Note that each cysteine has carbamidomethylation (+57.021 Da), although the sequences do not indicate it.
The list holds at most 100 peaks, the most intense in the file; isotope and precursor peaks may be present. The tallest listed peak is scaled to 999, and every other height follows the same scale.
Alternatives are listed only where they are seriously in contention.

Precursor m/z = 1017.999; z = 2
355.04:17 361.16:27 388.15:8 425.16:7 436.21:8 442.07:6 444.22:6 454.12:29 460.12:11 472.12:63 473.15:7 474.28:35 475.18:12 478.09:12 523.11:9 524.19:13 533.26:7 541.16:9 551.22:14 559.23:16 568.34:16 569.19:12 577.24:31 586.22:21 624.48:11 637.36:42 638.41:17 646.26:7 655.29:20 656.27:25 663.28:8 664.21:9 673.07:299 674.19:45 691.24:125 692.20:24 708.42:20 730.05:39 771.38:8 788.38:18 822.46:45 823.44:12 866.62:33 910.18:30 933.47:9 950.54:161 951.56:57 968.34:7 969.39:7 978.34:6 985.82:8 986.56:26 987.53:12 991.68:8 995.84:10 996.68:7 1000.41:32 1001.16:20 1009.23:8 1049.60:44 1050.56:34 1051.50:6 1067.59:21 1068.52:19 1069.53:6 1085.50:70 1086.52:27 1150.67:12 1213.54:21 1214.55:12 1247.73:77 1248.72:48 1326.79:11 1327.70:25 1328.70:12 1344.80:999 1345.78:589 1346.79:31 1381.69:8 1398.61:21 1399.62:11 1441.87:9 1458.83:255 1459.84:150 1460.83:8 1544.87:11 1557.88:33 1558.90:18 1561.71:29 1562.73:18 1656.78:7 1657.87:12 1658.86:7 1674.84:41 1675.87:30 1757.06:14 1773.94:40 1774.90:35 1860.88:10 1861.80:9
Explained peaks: none made
Potential peptides: no peptide assigned

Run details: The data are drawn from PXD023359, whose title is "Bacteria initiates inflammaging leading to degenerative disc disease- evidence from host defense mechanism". The sample analysed here came from Homo sapiens. Sample conditions: clinical group: degenerated disc. Enzymatic digestion was performed using trypsin. Instrument used: LTQ Orbitrap Velos. Fragmentation used: CID. Fragment tolerance: 0.5 m/z.